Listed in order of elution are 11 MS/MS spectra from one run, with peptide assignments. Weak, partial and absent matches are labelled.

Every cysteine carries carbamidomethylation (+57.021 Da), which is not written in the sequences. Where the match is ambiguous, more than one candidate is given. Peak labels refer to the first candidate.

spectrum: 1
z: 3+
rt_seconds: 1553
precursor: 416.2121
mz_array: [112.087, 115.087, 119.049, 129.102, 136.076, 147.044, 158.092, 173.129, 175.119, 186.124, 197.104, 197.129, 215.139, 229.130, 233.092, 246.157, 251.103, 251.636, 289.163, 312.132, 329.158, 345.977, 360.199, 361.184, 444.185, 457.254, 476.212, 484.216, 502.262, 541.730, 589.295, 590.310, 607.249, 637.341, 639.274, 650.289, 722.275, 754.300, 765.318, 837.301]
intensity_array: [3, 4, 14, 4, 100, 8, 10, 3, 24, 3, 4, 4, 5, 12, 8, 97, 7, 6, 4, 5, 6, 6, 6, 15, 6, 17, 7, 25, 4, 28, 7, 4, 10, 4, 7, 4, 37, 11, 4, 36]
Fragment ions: 175.119 y1 +R | 289.163 y3 +GG | 360.199 y4 +A | 457.254 y5 +P | 229.130 y5^2 | 158.092 y1-17 | 112.087 R-17 immonium
Best candidate: MKDTVSQPAGGR - 90%
Looks chimeric with: YDGRDYDDAR [z=3] - 246.157 y2 | 361.184 y3 | 476.212 y4 | 607.249 b5 | 639.274 y5 | 754.300 y6

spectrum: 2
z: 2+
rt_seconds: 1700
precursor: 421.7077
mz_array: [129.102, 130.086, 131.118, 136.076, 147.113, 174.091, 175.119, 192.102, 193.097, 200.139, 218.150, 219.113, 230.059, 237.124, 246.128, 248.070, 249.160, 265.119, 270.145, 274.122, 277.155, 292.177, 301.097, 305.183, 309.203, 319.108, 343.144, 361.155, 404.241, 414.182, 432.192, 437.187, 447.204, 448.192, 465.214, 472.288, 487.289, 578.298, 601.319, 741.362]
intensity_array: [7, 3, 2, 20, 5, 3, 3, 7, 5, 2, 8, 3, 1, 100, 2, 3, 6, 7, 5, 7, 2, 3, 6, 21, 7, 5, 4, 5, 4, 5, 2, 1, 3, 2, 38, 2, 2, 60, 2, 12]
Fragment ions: 147.113 y1 +K | 218.150 y2 +A | 305.183 y3 +S | 465.214 y4 +C | 578.298 y5 +I | 741.362 y6 +Y | 265.119 b2 +TY | 129.102 y1-18 | 130.086 y1-17 | 200.139 y2-18 | 447.204 y4-18 | 448.192 y4-17 | 237.124 a2 | 230.059 CS-18 internal | 246.128 IC-28 internal | 248.070 CS internal | 249.160 YI-28 internal | 274.122 IC internal | 277.155 YI internal | 301.097 CSA-18 internal | 319.108 CSA internal | 343.144 ICS-18 internal | 361.155 ICS internal | 432.192 ICSA internal | 437.187 YIC internal | 136.076 Y immonium
Best candidate: TYICSAK - 99%

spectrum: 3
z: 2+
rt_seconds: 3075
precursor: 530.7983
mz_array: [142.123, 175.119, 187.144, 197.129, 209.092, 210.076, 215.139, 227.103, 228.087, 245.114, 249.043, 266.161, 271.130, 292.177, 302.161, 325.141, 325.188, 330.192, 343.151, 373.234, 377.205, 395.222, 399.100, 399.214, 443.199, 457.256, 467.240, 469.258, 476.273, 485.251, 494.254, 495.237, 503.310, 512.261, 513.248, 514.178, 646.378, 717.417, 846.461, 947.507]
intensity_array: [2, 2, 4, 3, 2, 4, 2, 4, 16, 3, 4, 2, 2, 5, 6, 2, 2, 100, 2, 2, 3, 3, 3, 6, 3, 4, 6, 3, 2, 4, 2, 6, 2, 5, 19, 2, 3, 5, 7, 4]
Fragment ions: 377.205 y3 +TEK | 476.273 y4 +V | 646.378 y6 +GL | 717.417 y7 +A | 846.461 y8 +E | 947.507 y9 +T | 215.139 b2 +LT | 197.129 b2-18 | 187.144 a2
Best candidate: LTEAGLVTEK - 90%

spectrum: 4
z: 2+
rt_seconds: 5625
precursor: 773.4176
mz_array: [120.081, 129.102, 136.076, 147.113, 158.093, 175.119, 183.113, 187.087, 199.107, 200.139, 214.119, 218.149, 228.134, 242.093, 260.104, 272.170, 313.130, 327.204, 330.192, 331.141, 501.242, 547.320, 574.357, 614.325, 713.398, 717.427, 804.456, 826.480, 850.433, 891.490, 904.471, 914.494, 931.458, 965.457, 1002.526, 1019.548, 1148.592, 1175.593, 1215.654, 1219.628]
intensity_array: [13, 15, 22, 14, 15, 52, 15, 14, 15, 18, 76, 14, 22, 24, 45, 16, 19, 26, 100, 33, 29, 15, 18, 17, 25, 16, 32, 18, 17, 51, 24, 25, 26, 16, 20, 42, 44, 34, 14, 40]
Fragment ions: 175.119 y1 +R | 547.320 y5 | 717.427 y7 +GL | 804.456 y8 +S | 891.490 y9 +S | 1019.548 y10 +Q | 1148.592 y11 +E | 1219.628 y12 +A | 214.119 b2 +VN | 327.204 b3 +L | 158.093 y1-17 | 1002.526 y10-17
Best candidate: VNLAEQSSGLSAITR - 99%

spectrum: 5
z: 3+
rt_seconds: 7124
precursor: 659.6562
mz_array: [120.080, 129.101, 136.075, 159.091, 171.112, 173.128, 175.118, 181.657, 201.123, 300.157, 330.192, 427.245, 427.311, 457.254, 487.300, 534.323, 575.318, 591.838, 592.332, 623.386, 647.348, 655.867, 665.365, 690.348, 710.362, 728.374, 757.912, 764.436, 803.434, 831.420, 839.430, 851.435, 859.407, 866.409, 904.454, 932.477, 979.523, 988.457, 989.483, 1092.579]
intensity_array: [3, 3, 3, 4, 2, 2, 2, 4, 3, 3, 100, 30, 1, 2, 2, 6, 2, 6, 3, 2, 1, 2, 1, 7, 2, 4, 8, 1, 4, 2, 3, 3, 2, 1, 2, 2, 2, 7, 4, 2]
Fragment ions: 575.318 y6 | 690.348 y7 +D | 803.434 y8 +I | 728.374 b8 | 859.407 b9 +M | 988.457 b10 +E | 866.409 y17-18^2 | 710.362 b8-18 | 831.420 a9 | 159.091 W immonium
Best candidate: ARAEAGATMEWIDGNIGSK - 90%

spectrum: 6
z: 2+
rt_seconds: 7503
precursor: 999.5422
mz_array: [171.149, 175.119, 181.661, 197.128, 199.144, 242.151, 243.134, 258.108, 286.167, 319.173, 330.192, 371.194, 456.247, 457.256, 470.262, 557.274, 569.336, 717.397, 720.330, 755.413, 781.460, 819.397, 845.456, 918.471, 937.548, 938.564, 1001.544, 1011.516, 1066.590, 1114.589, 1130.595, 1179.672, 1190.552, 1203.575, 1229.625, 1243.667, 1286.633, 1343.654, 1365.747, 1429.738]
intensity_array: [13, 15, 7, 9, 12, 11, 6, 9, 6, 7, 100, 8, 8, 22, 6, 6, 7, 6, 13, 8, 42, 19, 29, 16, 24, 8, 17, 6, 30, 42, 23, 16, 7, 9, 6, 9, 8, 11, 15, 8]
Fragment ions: 175.119 y1 +R | 845.456 y7 | 1001.544 y9 +GV | 1130.595 y10 +E | 1243.667 y11 +I | 1429.738 y12 +W | 199.144 b2 +VV | 569.336 b5 +IQE | 755.413 b6 +W | 781.460 y7-64 | 937.548 y9-64 | 1066.590 y10-64 | 557.274 y10-17^2 | 1179.672 y11-64 | 1365.747 y12-64 | 171.149 a2 | 371.194 IQE internal | 470.262 VIQE internal
Best candidate: VVIQEWIEGVPM[Oxidation]AEIIR - 90%
Looks chimeric with: AVGIDLGTTNSVVSVLEGGDPVVVANSEGSR [z=3] - 319.173 y3 | 456.247 b5 | 720.330 y7 | 819.397 y8 | 1114.589 y11 | 1286.633 y13 | 1343.654 y14

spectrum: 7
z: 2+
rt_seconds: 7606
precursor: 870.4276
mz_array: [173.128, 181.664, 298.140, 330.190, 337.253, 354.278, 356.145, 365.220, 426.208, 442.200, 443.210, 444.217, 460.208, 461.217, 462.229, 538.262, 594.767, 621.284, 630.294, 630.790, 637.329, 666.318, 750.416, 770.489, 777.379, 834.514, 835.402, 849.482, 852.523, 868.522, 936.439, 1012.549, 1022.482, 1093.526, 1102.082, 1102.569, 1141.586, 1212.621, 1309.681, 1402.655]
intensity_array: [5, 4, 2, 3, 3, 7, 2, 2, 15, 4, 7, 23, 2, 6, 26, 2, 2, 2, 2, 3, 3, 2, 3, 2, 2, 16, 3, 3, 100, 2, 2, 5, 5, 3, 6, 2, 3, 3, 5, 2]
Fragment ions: 538.262 y4 | 637.329 y5 +V | 750.416 y6 +L | 849.482 y7 +V | 1012.549 y8 +Y | 1141.586 y9 +E | 1212.621 y10 +A | 1309.681 y11 +P | 298.140 b3-18 | 173.128 a2
Best candidate: SLDDPAEYVLVESFR - 90%

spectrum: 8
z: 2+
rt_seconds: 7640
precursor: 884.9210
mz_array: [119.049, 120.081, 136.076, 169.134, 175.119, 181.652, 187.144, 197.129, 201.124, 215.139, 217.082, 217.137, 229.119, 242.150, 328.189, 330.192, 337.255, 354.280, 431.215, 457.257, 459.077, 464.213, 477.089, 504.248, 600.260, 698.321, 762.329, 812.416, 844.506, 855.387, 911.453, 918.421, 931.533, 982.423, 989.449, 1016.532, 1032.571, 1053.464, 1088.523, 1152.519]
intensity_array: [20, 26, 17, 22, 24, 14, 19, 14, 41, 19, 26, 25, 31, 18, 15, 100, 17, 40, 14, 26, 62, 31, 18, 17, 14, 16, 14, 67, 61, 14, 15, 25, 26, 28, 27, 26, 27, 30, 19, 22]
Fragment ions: 175.119 y1 +R | 762.329 y6 | 982.423 y8 +GY | 1053.464 y9 +A | 1152.519 y10 +V | 229.119 b2 +ID | 504.248 b5 +FGA | 698.321 y6-64 | 989.449 y9-64 | 1088.523 y10-64 | 201.124 a2 | 242.150 GAL internal | 120.081 F immonium | 136.076 Y immonium
Best candidate: IDFGALVAGYHSDM[Oxidation]TR - 90%

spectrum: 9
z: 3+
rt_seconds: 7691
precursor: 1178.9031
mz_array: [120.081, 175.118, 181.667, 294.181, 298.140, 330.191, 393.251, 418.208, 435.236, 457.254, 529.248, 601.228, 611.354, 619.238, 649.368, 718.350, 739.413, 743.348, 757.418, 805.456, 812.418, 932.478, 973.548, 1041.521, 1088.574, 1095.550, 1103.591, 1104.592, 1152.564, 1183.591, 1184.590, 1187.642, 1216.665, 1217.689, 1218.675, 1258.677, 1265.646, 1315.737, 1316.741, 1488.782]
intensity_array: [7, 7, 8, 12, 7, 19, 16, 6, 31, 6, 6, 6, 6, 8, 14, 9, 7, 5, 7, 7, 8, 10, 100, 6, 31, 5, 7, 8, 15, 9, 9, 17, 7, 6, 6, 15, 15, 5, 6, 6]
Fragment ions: 175.118 y1 +R | 435.236 y3 +PY | 649.368 y5 +TL | 805.456 y7 +GV | 973.548 y9 +PA | 1088.574 y10 +D | 1187.642 y11 +V | 1258.677 y12 +A | 418.208 y3-17 | 619.238 b6-18 | 294.181 PPV internal | 393.251 PPVV internal | 529.248 PMTQA internal | 611.354 PPVVFA internal | 120.081 F immonium
Best candidate: GFDDTTPPVVFAQSGWNPMTQAVDPAGVTLPYR - 90%

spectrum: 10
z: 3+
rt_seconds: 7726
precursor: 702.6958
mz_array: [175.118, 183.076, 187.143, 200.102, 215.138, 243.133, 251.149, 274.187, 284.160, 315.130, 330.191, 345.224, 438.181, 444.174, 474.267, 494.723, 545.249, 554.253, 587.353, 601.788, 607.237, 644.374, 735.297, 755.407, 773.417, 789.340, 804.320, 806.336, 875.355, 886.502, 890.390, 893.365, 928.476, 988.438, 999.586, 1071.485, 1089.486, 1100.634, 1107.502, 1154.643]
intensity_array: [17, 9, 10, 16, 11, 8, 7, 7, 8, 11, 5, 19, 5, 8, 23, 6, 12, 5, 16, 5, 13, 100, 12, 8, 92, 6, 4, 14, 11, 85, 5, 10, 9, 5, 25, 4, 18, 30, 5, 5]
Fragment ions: 175.118 y1 +R | 274.187 y2 +V | 345.224 y3 +A | 474.267 y4 +E | 587.353 y5 +L | 644.374 y6 +G | 773.417 y7 +E | 886.502 y8 +L | 999.586 y9 +I | 1100.634 y10 +T | 200.102 b2 +AQ | 315.130 b3 +D | 444.174 b4 +E | 607.237 b5 +Y | 735.297 b7 +GA | 806.336 b8 +A | 893.365 b9 +S | 1107.502 b11 +IT | 755.407 y7-18 | 183.076 b2-17 | 875.355 b9-18 | 988.438 b10-18 | 1089.486 b11-18 | 187.143 IT-28 internal | 215.138 IT internal | 243.133 LE internal
Best candidate: AQDEYGAASITILEGLEAVR - 99%

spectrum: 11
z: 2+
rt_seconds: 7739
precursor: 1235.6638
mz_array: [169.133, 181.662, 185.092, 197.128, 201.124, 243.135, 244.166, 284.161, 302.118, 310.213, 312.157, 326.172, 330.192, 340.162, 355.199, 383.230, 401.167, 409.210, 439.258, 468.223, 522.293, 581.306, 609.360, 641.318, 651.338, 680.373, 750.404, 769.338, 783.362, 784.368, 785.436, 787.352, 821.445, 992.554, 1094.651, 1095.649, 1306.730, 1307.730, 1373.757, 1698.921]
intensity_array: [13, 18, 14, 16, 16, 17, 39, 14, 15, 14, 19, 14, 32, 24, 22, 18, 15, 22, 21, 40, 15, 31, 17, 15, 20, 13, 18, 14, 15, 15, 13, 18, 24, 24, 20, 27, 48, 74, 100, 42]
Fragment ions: 992.554 y10 | 1373.757 y14 | 1698.921 y17 +PID | 201.124 b2 +TV | 284.161 b3-18 | 383.230 b4-18 | 641.318 b6-18 | 326.172 PID internal | 439.258 LPID internal
Best candidate: TVTVEELPIDPANVAAYAAVTGLR - 60%

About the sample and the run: The biological source of the sample is Mycobacterium tuberculosis H37Rv. The study uses induction of the ribosome-stalling toxin VapC4 in Mycobacterium tuberculosis to find newly synthesized proteins and help annotate open reading frames. A vapC4 expression plasmid was induced (or not) with anhydrotetracycline in a parental strain and a vapBC4 deletion strain, and nascent proteins were labelled and enriched. The peptides come from proteins digested with trypsin. Spectra were acquired on Orbitrap Eclipse.